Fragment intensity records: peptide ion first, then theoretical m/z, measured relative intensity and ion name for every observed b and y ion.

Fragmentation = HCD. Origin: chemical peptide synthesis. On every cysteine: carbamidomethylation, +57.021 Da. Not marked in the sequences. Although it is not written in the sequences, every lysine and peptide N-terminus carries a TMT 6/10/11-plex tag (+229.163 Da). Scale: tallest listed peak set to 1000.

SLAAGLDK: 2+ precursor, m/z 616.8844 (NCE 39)
* 317.202 -> 580 [b1],
* 376.276 -> 1000 [y1],
* 430.286 -> 470 [b2],
* 491.303 -> 170 [y2],
* 501.323 -> 430 [b3],
* 572.361 -> 220 [b4],
* 604.387 -> 70 [y3],
* 629.382 -> 150 [b5],
* 661.408 -> 240 [y4],
* 732.445 -> 200 [y5],
* 742.466 -> 80 [b6],
* 803.482 -> 220 [y6],
* 857.493 -> 220 [b7],
* 916.567 -> 60 [y7]

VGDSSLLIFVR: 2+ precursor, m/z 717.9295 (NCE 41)
* 175.119 -> 780 [y1],
* 274.187 -> 110 [y2],
* 329.239 -> 230 [b1],
* 386.260 -> 60 [b2],
* 421.256 -> 140 [y3],
* 501.287 -> 510 [b3],
* 534.340 -> 90 [y4],
* 588.319 -> 80 [b4],
* 647.424 -> 30 [y5],
* 675.351 -> 510 [b5],
* 788.435 -> 1000 [b6],
* 847.540 -> 80 [y7],
* 901.519 -> 850 [b7],
* 934.572 -> 780 [y8],
* 1014.603 -> 260 [b8],
* 1049.599 -> 60 [y9],
* 1106.620 -> 340 [y10],
* 1161.672 -> 70 [b9]

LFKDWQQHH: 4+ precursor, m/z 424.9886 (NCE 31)
* 156.077 -> 220 [y1],
* 293.136 -> 40 [y2],
* 343.254 -> 140 [b1],
* 368.170 -> 10 [y5²⁺],
* 421.194 -> 30 [y3],
* 424.294 -> 230 [b3²⁺],
* 481.807 -> 1000 [b4²⁺],
* 490.323 -> 50 [b2],
* 549.253 -> 30 [y4],
* 574.847 -> 110 [b5²⁺],
* 638.876 -> 40 [b6²⁺],
* 702.906 -> 10 [b7²⁺]

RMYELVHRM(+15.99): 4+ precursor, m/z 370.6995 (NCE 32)
* 193.639 -> 30 [b1²⁺],
* 230.110 -> 20 [y3²⁺],
* 259.160 -> 30 [b2²⁺],
* 322.154 -> 40 [y2],
* 340.691 -> 150 [b3²⁺],
* 405.212 -> 1000 [b4²⁺],
* 459.213 -> 130 [y3],
* 461.755 -> 300 [b5²⁺],
* 511.289 -> 120 [b6²⁺],
* 558.282 -> 20 [y4],
* 579.818 -> 10 [b7²⁺],
* 680.375 -> 20 [b3],
* 809.418 -> 130 [b4],
* 922.502 -> 50 [b5],
* 1021.570 -> 20 [b6]

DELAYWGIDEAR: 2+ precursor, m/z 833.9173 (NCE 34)
* 175.119 -> 500 [y1],
* 246.156 -> 833 [y2],
* 345.197 -> 583 [b1],
* 375.199 -> 1000 [y3],
* 474.240 -> 667 [b2],
* 490.226 -> 83 [y4],
* 587.324 -> 500 [b3],
* 658.361 -> 833 [b4],
* 660.331 -> 250 [y6],
* 821.424 -> 833 [b5],
* 846.410 -> 250 [y7],
* 1007.504 -> 250 [b6],
* 1009.474 -> 333 [y8],
* 1064.525 -> 333 [b7],
* 1080.511 -> 333 [y9],
* 1177.609 -> 83 [b8],
* 1193.595 -> 250 [y10],
* 1292.636 -> 417 [b9],
* 1322.638 -> 333 [y11],
* 1421.679 -> 167 [b10]

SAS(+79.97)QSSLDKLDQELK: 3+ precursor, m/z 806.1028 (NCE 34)
* 317.202 -> 280 [b1],
* 376.276 -> 760 [y1],
* 388.239 -> 230 [b2],
* 489.360 -> 310 [y2],
* 618.402 -> 130 [y3],
* 666.419 -> 1000 [y7²⁺],
* 721.868 -> 40 [b9²⁺],
* 723.932 -> 120 [y8²⁺],
* 746.461 -> 570 [y4],
* 778.410 -> 150 [b10²⁺],
* 780.474 -> 140 [y9²⁺],
* 823.990 -> 100 [y10²⁺],
* 835.924 -> 140 [b11²⁺],
* 861.488 -> 190 [y5],
* 867.506 -> 110 [y11²⁺],
* 931.535 -> 150 [y12²⁺],
* 974.572 -> 80 [y6],
* 1085.471 -> 40 [b8]

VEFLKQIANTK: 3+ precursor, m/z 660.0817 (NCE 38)
* 329.239 -> 375 [b1],
* 376.276 -> 1000 [y1],
* 458.281 -> 375 [b2],
* 477.323 -> 250 [y2],
* 538.349 -> 375 [b5²⁺],
* 591.366 -> 375 [y3],
* 602.379 -> 750 [b6²⁺],
* 605.350 -> 250 [b3],
* 630.906 -> 250 [y7²⁺],
* 658.921 -> 500 [b7²⁺],
* 662.403 -> 750 [y4],
* 687.448 -> 125 [y8²⁺],
* 694.439 -> 250 [b8²⁺],
* 751.461 -> 125 [b9²⁺],
* 760.982 -> 250 [y9²⁺],
* 775.488 -> 250 [y5],
* 825.503 -> 375 [y10²⁺],
* 903.546 -> 375 [y6]

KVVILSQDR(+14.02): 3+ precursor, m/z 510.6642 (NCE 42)
* 189.135 -> 1000 [y1],
* 294.218 -> 410 [b1²⁺],
* 304.162 -> 50 [y2],
* 343.752 -> 470 [b2²⁺],
* 393.286 -> 930 [b3²⁺],
* 432.220 -> 40 [y3],
* 449.828 -> 520 [b4²⁺],
* 506.370 -> 290 [b5²⁺],
* 519.252 -> 230 [y4],
* 549.886 -> 100 [b6²⁺],
* 587.428 -> 90 [b1],
* 632.336 -> 290 [y5],
* 671.429 -> 150 [b8²⁺],
* 745.420 -> 290 [y6],
* 785.565 -> 90 [b3],
* 844.489 -> 180 [y7],
* 898.649 -> 60 [b4],
* 943.557 -> 200 [y8]

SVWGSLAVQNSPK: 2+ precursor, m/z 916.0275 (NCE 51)
* 317.202 -> 1000 [b1],
* 376.276 -> 160 [y1],
* 416.271 -> 420 [b2],
* 473.328 -> 170 [y2],
* 560.361 -> 30 [y3],
* 602.350 -> 160 [b3],
* 659.371 -> 240 [b4],
* 746.403 -> 280 [b5],
* 859.488 -> 70 [b6],
* 930.525 -> 40 [b7]

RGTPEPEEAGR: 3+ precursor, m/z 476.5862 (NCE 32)
* 175.119 -> 170 [y1],
* 193.639 -> 40 [b1²⁺],
* 272.674 -> 80 [b3²⁺],
* 303.178 -> 210 [y3],
* 329.661 -> 410 [y6²⁺],
* 385.722 -> 820 [b5²⁺],
* 432.220 -> 210 [y4],
* 434.248 -> 100 [b6²⁺],
* 498.769 -> 170 [b7²⁺],
* 561.263 -> 130 [y5],
* 563.291 -> 360 [b8²⁺],
* 598.809 -> 140 [b9²⁺],
* 627.320 -> 80 [b10²⁺],
* 658.315 -> 1000 [y6],
* 770.436 -> 70 [b5],
* 787.358 -> 60 [y7],
* 884.411 -> 100 [y8]

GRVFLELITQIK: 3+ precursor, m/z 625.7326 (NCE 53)
* 222.150 -> 320 [b2²⁺],
* 271.684 -> 60 [b3²⁺],
* 287.192 -> 80 [b1],
* 345.218 -> 240 [b4²⁺],
* 376.276 -> 1000 [y1],
* 401.760 -> 180 [b5²⁺],
* 443.293 -> 150 [b2],
* 466.282 -> 900 [b6²⁺],
* 489.360 -> 370 [y2],
* 522.824 -> 140 [b7²⁺],
* 542.361 -> 40 [b3],
* 579.366 -> 30 [b8²⁺],
* 617.418 -> 120 [y3],
* 689.430 -> 90 [b4],
* 718.466 -> 150 [y4],
* 802.514 -> 100 [b5],
* 931.556 -> 430 [b6],
* 1044.640 -> 60 [b7]